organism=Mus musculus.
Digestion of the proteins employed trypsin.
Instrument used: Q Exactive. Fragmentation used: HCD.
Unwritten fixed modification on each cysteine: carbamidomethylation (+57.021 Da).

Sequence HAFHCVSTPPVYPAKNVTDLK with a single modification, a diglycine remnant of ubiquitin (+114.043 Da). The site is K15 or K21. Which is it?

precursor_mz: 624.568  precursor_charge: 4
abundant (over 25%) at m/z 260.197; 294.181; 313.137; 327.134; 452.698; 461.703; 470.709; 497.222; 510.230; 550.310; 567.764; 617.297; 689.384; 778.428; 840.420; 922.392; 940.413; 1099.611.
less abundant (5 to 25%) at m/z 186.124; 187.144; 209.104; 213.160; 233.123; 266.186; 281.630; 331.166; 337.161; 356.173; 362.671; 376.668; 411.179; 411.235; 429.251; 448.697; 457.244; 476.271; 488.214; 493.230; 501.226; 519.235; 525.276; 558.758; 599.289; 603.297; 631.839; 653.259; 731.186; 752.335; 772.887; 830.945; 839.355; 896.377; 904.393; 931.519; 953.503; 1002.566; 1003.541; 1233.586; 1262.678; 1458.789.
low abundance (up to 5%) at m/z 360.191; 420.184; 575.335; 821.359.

Localized to K15: HAFHCVSTPPVYPAK[GG]NVTDLK. The fragment evidence, y2+ at 260.197, y4+ at 476.271 and y5+ at 575.335, agrees with K15 but not with K21.

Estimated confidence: almost certain, 99%
Annotated peaks: 209.104 = b2+, 260.197 = y2+, 294.181 = internal PPV, 327.134 = b5++, 356.173 = b3+, 360.191 = internal PVY, 376.668 = b6++, 411.179 = b7-H2O++, 411.235 = internal PAK[GG], 420.184 = b7++, 457.244 = internal PPVY, 461.703 = b8-H2O++, 470.709 = b8++, 476.271 = y4+, 493.230 = b4+, 510.230 = b9-H2O++, 519.235 = b9++, 525.276 = internal PAK[GG]N, 550.310 = y9++, 558.758 = b10-H2O++, 567.764 = b10++, 575.335 = y5+, 617.297 = b11++, 631.839 = y10++, 653.259 = b5+, 689.384 = y6+, 752.335 = b6+, 778.428 = y13++, 821.359 = b7-H2O+, 839.355 = b7+, 922.392 = b8-H2O+, 931.519 = y7+, 940.413 = b8+, 1002.566 = y8+, 1099.611 = y9+, 1233.586 = b11+, 1262.678 = y10+, 1458.789 = y12+